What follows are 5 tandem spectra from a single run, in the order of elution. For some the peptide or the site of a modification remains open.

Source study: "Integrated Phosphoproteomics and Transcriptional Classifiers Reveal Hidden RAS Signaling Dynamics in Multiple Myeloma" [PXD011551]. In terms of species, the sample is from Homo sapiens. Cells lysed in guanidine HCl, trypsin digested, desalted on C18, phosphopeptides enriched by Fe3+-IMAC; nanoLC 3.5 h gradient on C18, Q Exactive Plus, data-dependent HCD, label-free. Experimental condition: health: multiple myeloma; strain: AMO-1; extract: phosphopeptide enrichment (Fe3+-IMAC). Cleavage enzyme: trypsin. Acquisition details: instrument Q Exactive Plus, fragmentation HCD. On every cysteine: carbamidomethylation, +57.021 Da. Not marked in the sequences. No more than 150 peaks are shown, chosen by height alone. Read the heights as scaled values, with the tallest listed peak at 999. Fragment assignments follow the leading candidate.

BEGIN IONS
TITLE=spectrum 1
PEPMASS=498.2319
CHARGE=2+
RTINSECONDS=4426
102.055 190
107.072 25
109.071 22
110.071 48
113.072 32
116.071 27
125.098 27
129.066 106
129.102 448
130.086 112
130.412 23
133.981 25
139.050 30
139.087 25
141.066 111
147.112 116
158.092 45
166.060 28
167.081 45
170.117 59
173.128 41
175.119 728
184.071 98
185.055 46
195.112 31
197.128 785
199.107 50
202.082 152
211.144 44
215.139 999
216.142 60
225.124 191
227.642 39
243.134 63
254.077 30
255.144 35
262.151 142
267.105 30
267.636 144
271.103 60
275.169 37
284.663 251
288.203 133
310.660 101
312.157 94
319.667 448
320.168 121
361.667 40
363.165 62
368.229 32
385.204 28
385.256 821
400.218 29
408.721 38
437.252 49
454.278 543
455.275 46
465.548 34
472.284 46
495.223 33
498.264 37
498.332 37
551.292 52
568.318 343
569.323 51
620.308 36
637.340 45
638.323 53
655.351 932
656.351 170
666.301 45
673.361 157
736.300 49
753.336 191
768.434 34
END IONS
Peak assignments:
175.119	y1
288.203	y2
385.256	y3
666.301	y5
753.336	y6
243.134	b2
158.092	y1-NH3
368.229	y3-NH3
454.278	y4-H3PO4
227.642	y4-H3PO4++
568.318	y5-H3PO4
284.663	y5-H3PO4++
655.351	y6-H3PO4
736.300	y6-NH3
768.434	y7-H3PO4
225.124	b2-H2O
312.157	b3-H2O
102.055	a1
215.139	a2
184.071	int SN-H2O
202.082	int SN
211.144	int PL
216.142	a2 isotope
569.323	y5-H3PO4 isotope
656.351	y6-H3PO4 isotope
Call: ELSNS[Phospho]PLR (confidence 0.99)
Calculated mass: 994.4485 Da | Cleavages seen: 5 of 7 | Organism: Homo sapiens | Precursor neutral mass: 994.449 Da

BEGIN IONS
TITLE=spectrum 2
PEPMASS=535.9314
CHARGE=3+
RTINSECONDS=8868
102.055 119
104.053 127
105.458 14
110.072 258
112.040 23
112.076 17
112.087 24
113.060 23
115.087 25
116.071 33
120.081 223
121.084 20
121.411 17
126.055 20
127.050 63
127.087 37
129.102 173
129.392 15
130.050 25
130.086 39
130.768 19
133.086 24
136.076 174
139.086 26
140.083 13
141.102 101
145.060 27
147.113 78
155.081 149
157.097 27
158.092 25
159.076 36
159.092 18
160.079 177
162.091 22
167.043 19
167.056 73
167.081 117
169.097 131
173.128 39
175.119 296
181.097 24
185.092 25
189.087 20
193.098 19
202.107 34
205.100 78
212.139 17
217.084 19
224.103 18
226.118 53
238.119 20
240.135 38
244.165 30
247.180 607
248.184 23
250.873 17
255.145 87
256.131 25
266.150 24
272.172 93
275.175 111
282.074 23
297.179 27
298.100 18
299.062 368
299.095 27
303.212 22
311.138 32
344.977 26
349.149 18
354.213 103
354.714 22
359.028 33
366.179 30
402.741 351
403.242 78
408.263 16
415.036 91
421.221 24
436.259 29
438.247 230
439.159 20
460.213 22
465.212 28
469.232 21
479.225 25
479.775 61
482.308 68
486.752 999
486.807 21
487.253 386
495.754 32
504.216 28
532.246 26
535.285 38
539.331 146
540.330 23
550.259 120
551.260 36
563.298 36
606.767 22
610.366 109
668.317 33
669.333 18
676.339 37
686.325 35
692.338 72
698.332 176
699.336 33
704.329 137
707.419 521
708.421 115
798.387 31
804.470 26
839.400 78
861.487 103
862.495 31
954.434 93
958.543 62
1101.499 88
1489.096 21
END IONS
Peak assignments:
175.119	y1
272.172	y2
482.308	y4
539.331	y5
610.366	y6
707.419	y7
354.213	y7++
804.470	y8
402.741	y8++
861.487	y9
958.543	y10
479.775	y10++
145.060	b2
158.092	y1-NH3
255.145	y2-NH3
297.179	y6-NH3++
127.050	b2-H2O
224.103	b3-H2O
311.138	b4-H3PO4
479.225	b6-H3PO4
550.259	b7-H3PO4
704.329	b9-H3PO4
226.118	int APG
240.135	int PAA
266.150	int PPA
436.259	int PAGPL
112.087	imm. R-NH3
354.714	y7++ isotope
403.242	y8++ isotope
540.330	y5 isotope
551.260	b7-H3PO4 isotope
708.421	y7 isotope
862.495	y9 isotope
Call: GSPS[Phospho]PAAPGPPAGPLPR (confidence 0.65); alternatively GS[Phospho]PSPAAPGPPAGPLPR (confidence 0.30)
Organism: Homo sapiens | Precursor neutral mass: 1604.772 Da

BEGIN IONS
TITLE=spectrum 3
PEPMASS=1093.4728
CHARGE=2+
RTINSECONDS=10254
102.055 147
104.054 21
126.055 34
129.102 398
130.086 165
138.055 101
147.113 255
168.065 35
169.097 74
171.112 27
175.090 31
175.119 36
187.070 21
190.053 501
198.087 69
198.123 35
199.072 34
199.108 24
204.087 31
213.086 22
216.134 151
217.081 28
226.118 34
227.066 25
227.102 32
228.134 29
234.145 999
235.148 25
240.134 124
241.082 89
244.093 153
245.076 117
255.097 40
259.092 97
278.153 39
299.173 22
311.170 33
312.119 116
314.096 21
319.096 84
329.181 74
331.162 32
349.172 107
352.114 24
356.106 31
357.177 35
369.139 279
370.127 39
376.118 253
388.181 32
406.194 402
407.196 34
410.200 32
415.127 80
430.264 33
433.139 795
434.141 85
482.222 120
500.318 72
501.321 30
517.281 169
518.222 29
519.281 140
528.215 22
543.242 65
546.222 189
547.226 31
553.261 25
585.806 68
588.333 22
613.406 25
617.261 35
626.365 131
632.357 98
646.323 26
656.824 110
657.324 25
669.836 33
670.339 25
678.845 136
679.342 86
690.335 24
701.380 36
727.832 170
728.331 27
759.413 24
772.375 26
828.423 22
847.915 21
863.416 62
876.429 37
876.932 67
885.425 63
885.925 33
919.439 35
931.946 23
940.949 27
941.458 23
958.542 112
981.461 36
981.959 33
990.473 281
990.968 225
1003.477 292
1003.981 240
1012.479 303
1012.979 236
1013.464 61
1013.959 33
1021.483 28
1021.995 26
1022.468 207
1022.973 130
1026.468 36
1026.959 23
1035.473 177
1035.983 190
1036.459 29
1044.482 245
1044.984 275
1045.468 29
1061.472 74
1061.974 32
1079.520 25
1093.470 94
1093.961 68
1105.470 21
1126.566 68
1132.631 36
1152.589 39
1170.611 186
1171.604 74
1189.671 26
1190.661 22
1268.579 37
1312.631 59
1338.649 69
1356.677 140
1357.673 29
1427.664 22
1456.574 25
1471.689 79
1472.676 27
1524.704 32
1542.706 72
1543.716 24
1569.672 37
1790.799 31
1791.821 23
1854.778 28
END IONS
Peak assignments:
147.113	y1
234.145	y2
349.172	y3
406.194	y4
519.281	y5
632.357	y6
1268.579	y11
727.832	y13++
1569.672	y14
190.053	b1
319.096	b2
376.118	b3
433.139	b4
546.222	b5
617.261	b6
129.102	y1-H2O
130.086	y1-NH3
216.134	y2-H2O
331.162	y3-H2O
388.181	y4-H2O
701.380	y7-H3PO4
1170.611	y11-H3PO4
585.806	y11-H3PO4++
1356.677	y13-H3PO4
678.845	y13-H3PO4++
1471.689	y14-H3PO4
828.423	y16-H3PO4++
255.097	b2-CH4SO
312.119	b3-CH4SO
369.139	b4-CH4SO
415.127	b4-H2O
482.222	b5-CH4SO
528.215	b5-H2O
553.261	b6-CH4SO
1044.482	precursor-H3PO4++
1061.472	precursor-CH4SO++
1093.470	precursor++
171.112	int GL
187.070	int EG
199.108	int EP-CO
213.086	int PD
227.102	int EP
228.134	int GGL
244.093	int EGG
299.173	int GGLA
357.177	int EGGL
102.055	imm. E
104.054	imm. M
235.148	y2 isotope
407.196	y4 isotope
434.141	b4 isotope
547.226	b5 isotope
679.342	y13-H3PO4++ isotope
728.331	y13++ isotope
1044.984	precursor-H3PO4++ isotope
1061.974	precursor-CH4SO++ isotope
1357.673	y13-H3PO4 isotope
Call: [Acetyl]-M[Oxidation]EGGLADGEPDRTS[Phospho]LLGDSK (confidence 0.80); alternatively [Acetyl]-M[Oxidation]EGGLADGEPDRT[Phospho]SLLGDSK (confidence 0.20)
Organism: Homo sapiens | Precursor neutral mass: 2184.931 Da

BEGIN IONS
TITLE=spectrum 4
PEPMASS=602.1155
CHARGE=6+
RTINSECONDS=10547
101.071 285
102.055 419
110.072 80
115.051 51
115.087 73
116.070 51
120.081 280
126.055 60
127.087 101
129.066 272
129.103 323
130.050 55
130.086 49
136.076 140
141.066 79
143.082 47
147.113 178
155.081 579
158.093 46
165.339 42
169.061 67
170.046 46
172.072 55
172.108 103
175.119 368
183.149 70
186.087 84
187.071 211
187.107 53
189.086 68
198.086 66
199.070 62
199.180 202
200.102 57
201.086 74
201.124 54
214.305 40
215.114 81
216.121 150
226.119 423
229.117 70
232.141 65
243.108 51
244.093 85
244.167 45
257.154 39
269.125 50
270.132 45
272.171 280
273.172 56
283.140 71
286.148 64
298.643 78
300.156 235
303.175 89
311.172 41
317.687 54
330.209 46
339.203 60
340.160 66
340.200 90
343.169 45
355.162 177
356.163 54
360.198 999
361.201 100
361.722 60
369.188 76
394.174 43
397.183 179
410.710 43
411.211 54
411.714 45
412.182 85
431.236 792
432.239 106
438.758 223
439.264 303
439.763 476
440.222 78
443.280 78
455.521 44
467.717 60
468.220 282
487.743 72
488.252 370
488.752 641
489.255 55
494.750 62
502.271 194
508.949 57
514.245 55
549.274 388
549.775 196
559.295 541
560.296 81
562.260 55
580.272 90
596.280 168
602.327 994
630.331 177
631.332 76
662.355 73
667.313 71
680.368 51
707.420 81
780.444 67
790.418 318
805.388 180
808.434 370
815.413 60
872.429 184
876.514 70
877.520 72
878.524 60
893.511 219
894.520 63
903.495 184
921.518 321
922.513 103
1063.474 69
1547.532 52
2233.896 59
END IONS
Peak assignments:
175.119	y1
232.141	y2
303.175	y3
360.198	y4
431.236	y5
216.121	y5++
502.271	y6
559.295	y7
630.331	y8
815.413	y11
872.429	y12
549.274	y15++
680.368	b6
808.434	b7
921.518	b8
158.093	y1-NH3
215.114	y2-NH3
286.148	y3-NH3
343.169	y4-NH3
199.070	b2-H2O
662.355	b6-H2O
790.418	b7-H2O
903.495	b8-H2O
102.055	a1
189.086	a2
172.072	int GGG
186.087	int GAG
200.102	int GAA
226.119	int PGA
243.108	int GAGG
244.093	int EGG
283.140	int PGAG
339.203	int PLQ
340.160	int PGAGG
355.162	int PGAE
397.183	int PGAGGG
412.182	int PGAEG
101.071	imm. Q
356.163	int PGAE isotope
361.201	y4 isotope
432.239	y5 isotope
549.775	y15++ isotope
560.296	y7 isotope
631.332	y8 isotope
Call: ESPRPLQLPGAEGPAIS[Phospho]DGEEGGGEPGAGGGAAGAAGAGR (confidence 0.90)
Calculated mass: 3606.6336 Da | Cleavages seen: 14 of 39 | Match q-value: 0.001 | Organism: Homo sapiens | Precursor neutral mass: 3606.649 Da

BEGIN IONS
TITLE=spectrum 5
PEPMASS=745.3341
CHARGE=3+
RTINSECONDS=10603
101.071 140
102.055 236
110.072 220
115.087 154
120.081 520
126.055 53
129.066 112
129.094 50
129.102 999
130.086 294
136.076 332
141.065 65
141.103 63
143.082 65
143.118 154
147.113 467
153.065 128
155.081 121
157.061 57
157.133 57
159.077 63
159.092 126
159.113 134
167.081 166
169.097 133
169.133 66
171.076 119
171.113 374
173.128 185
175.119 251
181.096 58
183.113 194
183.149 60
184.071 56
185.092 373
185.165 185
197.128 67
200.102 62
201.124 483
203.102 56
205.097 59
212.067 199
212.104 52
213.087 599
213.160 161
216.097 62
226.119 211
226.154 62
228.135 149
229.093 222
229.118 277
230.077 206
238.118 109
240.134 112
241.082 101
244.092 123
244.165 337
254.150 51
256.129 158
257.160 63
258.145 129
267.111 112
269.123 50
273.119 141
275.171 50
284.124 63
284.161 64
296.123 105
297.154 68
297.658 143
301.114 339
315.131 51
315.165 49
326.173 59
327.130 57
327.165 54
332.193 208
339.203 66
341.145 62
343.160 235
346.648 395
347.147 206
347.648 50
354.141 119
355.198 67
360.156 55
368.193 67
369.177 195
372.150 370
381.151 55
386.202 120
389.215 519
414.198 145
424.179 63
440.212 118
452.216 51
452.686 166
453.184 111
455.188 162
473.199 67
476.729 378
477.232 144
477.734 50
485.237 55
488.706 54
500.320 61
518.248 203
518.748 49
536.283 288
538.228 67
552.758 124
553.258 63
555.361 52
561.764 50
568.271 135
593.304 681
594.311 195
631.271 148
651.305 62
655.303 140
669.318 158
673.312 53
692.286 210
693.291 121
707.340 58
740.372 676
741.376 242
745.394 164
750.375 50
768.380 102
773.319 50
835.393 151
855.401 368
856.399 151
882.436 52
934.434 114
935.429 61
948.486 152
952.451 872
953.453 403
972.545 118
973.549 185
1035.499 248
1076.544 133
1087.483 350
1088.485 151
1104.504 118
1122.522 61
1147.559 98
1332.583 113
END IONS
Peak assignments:
147.113	y1
275.171	y2
332.193	y3
389.215	y4
536.283	y5
593.304	y6
297.154	y6++
740.372	y7
855.401	y8
952.451	y9
476.729	y9++
171.113	b2
228.135	b3
343.160	b4
414.198	b5
485.237	b6
129.102	y1-H2O
130.086	y1-NH3
257.160	y2-H2O
258.145	y2-NH3
315.165	y3-NH3
934.434	y9-H2O
518.248	y10-H3PO4++
1122.522	y11-H3PO4
561.764	y11-H3PO4++
568.271	b7-H2O
669.318	b8-H2O
882.436	b10-H2O
143.118	a2
386.202	a5
230.077	int GGD
244.092	int GDA
301.114	int GGDA
315.131	int GDAA
360.156	int PDF
101.071	imm. Q
120.081	imm. F
477.232	y9++ isotope
477.734	y9++ 2nd isotope
518.748	y10-H3PO4++ isotope
594.311	y6 isotope
741.376	y7 isotope
856.399	y8 isotope
953.453	y9 isotope
Call: IGGDAATTVNNST[Phospho]PDFGFGGQK (confidence 0.90); alternatively IGGDAATTVNNS[Phospho]TPDFGFGGQK (confidence 0.05)
Calculated mass: 2232.9689 Da | Cleavages seen: 14 of 21 | Organism: Homo sapiens | Precursor neutral mass: 2232.980 Da